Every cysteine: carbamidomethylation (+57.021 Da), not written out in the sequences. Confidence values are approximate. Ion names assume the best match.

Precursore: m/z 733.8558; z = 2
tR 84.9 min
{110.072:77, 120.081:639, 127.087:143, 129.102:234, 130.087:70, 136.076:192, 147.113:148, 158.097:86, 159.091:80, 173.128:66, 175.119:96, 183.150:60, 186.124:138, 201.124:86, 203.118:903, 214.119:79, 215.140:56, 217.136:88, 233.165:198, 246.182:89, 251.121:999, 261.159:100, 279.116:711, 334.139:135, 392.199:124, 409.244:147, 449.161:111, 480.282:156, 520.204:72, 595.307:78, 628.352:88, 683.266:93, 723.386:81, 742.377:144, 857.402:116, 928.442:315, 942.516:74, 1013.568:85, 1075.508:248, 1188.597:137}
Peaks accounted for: 147.113 -> y1 +K; 246.182 -> y2 +V; 409.244 -> y3 +Y; 480.282 -> y4 +A; 595.307 -> y5 +D; 742.377 -> y6 +F; 857.402 -> y7 +D; 928.442 -> y8 +A; 1075.508 -> y9 +F; 1188.597 -> y10 +L; 279.116 -> b2 +FM; 392.199 -> b3 +L; 129.102 -> y1-H2O; 130.087 -> y1-NH3; 251.121 -> a2; 233.165 -> int. LF-CO; 261.159 -> int. LF; 334.139 -> int. FAD; 120.081 -> imm F; 136.076 -> imm Y
Best match: FMLFADFDAYVK (prob. 99%)
PTMs: none
Molecular formula: C72H99N13O18S
Matched intensity: 66%
Backbone bonds with an ion: 10 of 11
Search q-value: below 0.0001
From protein: Alpha-1,4 glucan phosphorylase (DPMN_089197, A0A9D4KVI1)
Neutral mass: 1465.697 Da
Order not shown by the fragments: F1-M2

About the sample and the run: The specimen is from Dreissena polymorpha. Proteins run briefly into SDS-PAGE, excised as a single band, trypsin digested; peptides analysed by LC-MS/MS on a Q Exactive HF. The protease used was trypsin.